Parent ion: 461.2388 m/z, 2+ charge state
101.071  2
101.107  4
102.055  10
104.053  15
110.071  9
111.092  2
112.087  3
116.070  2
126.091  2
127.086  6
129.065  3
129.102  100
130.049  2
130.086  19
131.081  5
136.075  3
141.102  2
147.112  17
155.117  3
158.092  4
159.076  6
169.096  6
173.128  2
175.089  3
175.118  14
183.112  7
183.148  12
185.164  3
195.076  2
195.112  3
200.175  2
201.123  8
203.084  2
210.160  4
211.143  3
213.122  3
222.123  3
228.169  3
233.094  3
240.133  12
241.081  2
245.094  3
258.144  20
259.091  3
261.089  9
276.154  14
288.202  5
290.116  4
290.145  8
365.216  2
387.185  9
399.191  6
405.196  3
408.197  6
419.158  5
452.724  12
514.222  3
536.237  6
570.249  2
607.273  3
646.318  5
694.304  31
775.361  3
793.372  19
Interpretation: KVSAMEEK
How sure: 0.99
Mods: none; Cleavages seen: 7 of 7; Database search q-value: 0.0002; Protein match: Bm5950, isoform a (Bm5950, A0A0J9XPZ5); Taxon: Brugia malayi; Order not fixed by the main ion series: none
Fragment ions:
129.102  y1-H2O
694.304  y6
258.144  y2-H2O
130.086  y1-NH3
793.372  y7
147.112  y1
104.053  imm. M
276.154  y2
452.724  prec-NH3++
102.055  imm. E
387.185  y3-H2O
536.237  y4
419.158  SAME internal
646.318  b6
210.160  b2-H2O
101.107  a1
290.116  SAM internal
405.196  y3
228.169  b2
775.361  b7
607.273  y5
211.143  b2-NH3
200.175  a2

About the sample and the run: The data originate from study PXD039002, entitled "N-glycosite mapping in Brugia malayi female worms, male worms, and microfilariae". Sample: Brugia malayi. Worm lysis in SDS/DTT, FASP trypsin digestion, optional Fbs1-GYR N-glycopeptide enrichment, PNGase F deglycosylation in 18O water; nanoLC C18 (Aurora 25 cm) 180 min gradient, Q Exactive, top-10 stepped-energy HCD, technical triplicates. Recorded for this sample: material: microfilariae; time: microfilariae; treatment: PNGase F deglycosylation in 18O water; extract: total tryptic peptides (no enrichment). The sample was digested using trypsin. MS/MS on Q Exactive, fragmentation by HCD.